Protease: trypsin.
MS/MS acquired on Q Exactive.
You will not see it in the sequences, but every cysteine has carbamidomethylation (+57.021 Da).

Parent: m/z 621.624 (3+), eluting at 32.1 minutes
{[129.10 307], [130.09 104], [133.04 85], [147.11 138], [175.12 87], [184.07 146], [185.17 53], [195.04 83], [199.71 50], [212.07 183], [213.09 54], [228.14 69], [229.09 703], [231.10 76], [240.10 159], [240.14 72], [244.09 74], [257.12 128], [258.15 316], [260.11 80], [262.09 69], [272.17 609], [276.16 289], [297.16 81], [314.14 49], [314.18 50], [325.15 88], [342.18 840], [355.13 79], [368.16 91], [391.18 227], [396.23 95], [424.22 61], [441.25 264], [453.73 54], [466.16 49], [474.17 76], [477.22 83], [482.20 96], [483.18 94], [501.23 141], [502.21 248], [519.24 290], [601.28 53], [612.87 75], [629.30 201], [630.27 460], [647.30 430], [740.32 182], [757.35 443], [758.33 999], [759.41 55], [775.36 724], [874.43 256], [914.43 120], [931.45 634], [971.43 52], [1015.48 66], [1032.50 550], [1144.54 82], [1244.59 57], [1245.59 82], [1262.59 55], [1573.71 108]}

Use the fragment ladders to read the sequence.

For precursor m/z 621.624 and charge 3+: neutral mass 1861.850 Da.

Starting from water plus a proton (19.018), the y series reads from the C-terminus:
y1 147.11: +128.09 = K
y2 276.16: +129.05 = E
y3 391.18: +115.02 = D
y4 519.24: +128.06 = Q
y5 647.30: +128.06 = Q
y6 775.36: +128.06 = Q
y7 874.43: +99.07 = V
y8 931.45: +57.02 = G
y9 1032.50: +101.05 = T
y11 1262.59: +230.09 = a gap that fits E + T, or M + V (order open)
MH+ - last y ion: 600.27 = a stretch that the mass alone does not identify

With a proton (1.007) as the starting point, the b ladder from the N-terminus reads:
b2 229.09: +228.08 = a gap that fits M + P, or N + N (order open)
b3 342.18: +113.09 = L/I
b4 441.25: +99.07 = V
b5 601.28: +160.03 = C(+57.02)

The steps fix {228.08}LVC{230.09}TGVQQQDEK, where a mass stands for residues that they leave open. L = Leu or Ile.

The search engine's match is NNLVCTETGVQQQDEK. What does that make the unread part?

228.08 Da is NN, whose residues add up to 228.086.
230.09 Da is TE, whose residues add up to 230.090.
Calculated mass 1861.848 Da; observed 1861.850 Da.

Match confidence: 99%
Assignments: 129.10 y1-H2O, 130.09 y1-NH3, 133.04 C(cam) immonium, 147.11 y1, 212.07 b2-NH3, 213.09 int. TE-H2O, 228.14 int. NL, 229.09 b2, 231.10 int. TE, 244.09 int. QD, 257.12 int. QQ, 258.15 y2-H2O, 260.11 int. VC, 262.09 int. CT, 276.16 y2, 314.18 a3, 325.15 b3-NH3, 342.18 b3, 391.18 y3, 424.22 b4-NH3, 441.25 b4, 501.23 y4-H2O, 502.21 y4-NH3, 519.24 y4, 601.28 b5, 629.30 y5-H2O, 630.27 y5-NH3, 647.30 y5, 757.35 y6-H2O, 758.33 y6-NH3, 775.36 y6, 874.43 y7, 914.43 y8-NH3, 931.45 y8, 971.43 b9-H2O, 1015.48 y9-NH3, 1032.50 y9, 1244.59 y11-H2O, 1245.59 y11-H2O 13C, 1262.59 y11